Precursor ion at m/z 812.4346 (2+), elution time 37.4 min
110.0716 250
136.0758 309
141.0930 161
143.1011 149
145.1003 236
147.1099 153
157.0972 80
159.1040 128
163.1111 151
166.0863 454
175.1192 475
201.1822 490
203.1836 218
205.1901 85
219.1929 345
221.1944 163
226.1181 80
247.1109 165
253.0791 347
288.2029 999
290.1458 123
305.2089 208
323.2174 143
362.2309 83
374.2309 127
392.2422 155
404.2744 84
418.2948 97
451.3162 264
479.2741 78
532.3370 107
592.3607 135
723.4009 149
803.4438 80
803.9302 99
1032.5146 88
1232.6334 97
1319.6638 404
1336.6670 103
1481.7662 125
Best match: [iTRAQ8plex]-SSLMLQEQDIR
ID confidence: 0.99
Alternatives: none in contention
PTMs: an iTRAQ 8-plex tag on the N-terminus
Elemental formula: C61[13C]7H118N19[15N]O23S
Theoretical neutral mass: 1622.8605 Da
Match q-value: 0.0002
Source protein: Putative calcium-binding protein p22 (C7M84_023647, A0A423U3B2)
Residues: 5-15
Order not fixed by the main ion series: L5-D9
Peaks accounted for: y1 (175.1192), y2 (288.2029), y8 (1032.5146), y10 (1232.6334), b1 (392.2422), b2 (479.2741), b3 (592.3607), b4 (723.4009), b9 (1336.6670), precursor-NH3 2+ (803.9302)

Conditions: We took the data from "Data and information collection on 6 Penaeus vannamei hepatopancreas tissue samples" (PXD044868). The sample was prepared from Penaeus vannamei. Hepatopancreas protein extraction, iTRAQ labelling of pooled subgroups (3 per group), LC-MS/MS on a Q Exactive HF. Recorded for this sample: material: hepatopancreas; treatment: white spot syndrome virus infection; time: 12 h post infection. Peptides were produced with trypsin as the protease. These spectra were measured on Q Exactive HF.